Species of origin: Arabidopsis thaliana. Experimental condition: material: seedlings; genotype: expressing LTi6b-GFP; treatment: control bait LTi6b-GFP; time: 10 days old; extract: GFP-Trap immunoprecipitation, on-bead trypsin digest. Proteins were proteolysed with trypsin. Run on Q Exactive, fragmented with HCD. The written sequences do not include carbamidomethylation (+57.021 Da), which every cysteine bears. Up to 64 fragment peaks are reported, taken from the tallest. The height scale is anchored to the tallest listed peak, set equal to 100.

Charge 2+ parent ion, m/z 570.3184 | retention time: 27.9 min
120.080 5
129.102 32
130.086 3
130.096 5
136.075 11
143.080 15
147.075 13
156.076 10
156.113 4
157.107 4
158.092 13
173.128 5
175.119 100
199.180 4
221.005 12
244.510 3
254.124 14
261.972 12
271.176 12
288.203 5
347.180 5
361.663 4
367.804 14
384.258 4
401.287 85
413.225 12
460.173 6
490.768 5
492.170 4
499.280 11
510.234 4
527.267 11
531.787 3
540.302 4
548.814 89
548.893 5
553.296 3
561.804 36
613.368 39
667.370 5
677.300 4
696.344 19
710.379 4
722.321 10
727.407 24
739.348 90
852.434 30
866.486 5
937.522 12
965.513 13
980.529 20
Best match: (+43.01)-VNRNPDLIR, probability 90%
Theoretical neutral mass: 1138.6207 Da
Cleavages seen: 6 of 8
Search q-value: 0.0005
Precursor neutral mass: 1138.622 Da
Fragment matches: 175.119 y1+ | 288.203 y2+ | 401.287 y3+ | 613.368 y5+ | 727.407 y6+ | 499.280 y8++ | 143.080 b1+ | 413.225 b3+ | 527.267 b4+ | 739.348 b6+ | 852.434 b7+ | 965.513 b8+ | 157.107 y1-H2O+ | 158.092 y1-NH3+ | 271.176 y2-NH3+ | 384.258 y3-NH3+ | 710.379 y6-NH3+ | 866.486 y7-NH3+ | 980.529 y8-NH3+ | 490.768 y8-NH3++ | 722.321 b6-NH3+ | 361.663 b6-NH3++ | 937.522 a8+ | 561.804 precursor-NH3++